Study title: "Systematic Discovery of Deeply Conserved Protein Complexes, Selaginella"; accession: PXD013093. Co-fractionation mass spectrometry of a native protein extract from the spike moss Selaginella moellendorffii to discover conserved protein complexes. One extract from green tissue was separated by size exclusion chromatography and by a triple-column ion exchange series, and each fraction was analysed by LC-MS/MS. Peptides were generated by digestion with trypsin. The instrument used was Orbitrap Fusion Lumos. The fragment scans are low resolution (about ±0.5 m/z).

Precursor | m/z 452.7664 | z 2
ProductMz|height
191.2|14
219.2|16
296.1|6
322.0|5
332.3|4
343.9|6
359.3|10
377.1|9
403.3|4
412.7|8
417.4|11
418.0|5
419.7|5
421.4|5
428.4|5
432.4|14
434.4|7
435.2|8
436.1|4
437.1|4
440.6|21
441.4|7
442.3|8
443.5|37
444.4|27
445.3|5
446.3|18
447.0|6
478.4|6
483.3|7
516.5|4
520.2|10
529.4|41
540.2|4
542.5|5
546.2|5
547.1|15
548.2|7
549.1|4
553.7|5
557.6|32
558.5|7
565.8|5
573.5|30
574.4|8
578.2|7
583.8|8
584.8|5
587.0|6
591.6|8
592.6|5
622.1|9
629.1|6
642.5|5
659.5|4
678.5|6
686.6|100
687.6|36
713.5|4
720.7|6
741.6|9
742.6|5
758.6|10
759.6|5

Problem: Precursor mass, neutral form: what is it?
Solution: 903.518 Da. Working: subtract the proton mass 1.00728 from the m/z, then multiply by 2.

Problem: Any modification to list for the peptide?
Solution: No modification to report.

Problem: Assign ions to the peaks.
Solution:
191.2  a_2
219.2  b_2
332.3  b_3
417.4  y_7²⁺
428.4  b_4-H2O
443.5  precursor-H2O²⁺
446.3  b_4
542.5  b_5-H2O
573.5  y_5
574.4  y_5+i
642.5  b_6-NH3
659.5  b_6
686.6  y_6
687.6  y_6+i
741.6  b_7-NH3
742.6  b_7-NH3+i
758.6  b_7
759.6  b_7+i

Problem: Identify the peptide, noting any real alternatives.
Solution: AFINNVVK, probable

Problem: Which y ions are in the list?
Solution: y5, y6 and y7.

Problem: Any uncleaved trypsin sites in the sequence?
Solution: Missed sites: 0.

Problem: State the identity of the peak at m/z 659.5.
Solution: At m/z 659.5 the ion is b_6, which denotes the first 6 residues (AFINNV), charge 1+.

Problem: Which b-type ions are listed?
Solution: b2, b3, b4, b6 and b7.